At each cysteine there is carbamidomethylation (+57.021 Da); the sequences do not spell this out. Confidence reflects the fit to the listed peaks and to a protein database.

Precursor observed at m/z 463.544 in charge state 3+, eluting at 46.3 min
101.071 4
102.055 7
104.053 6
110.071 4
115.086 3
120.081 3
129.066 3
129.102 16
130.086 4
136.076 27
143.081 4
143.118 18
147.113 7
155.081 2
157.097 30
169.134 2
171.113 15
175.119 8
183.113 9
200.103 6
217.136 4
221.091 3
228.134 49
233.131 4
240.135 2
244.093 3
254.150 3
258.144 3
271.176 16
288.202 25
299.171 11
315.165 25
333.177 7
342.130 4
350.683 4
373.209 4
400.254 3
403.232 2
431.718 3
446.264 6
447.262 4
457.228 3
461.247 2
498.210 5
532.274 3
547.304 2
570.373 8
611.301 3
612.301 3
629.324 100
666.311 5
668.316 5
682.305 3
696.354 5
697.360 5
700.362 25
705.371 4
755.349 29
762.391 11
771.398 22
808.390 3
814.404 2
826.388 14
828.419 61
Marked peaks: y(1) +K = 147.113, y(3) +PE = 373.209, y(8)^2 = 457.228, y(1)-H2O = 129.102, y(1)-NH3 = 130.086, y(2)-H2O = 258.144, immonium Q = 101.071, immonium E = 102.055, immonium M = 104.053, immonium H = 110.071, immonium F = 120.081
Call: DNM[Oxidation]VGAQFHPEK (prob. 50%); or GLGSYEDVEYEK (prob. 10%)
More than one peptide fits the precursor and some of the fragments.
Probable co-eluting peptide: VGAAPEDIR/2 at m/z 464.25, with b(2) = 157.097, y(1) = 175.119, b(3) = 228.134, y(2) = 288.202, b(4) = 299.171, y(3) = 403.232, y(4) = 532.274, y(5) = 629.324, y(6) = 700.362, y(7) = 771.398, y(8) = 828.419

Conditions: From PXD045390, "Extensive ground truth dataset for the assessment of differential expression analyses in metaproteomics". Proteolysis: trypsin. Acquisition details: instrument Orbitrap Exploris 480, fragmentation HCD.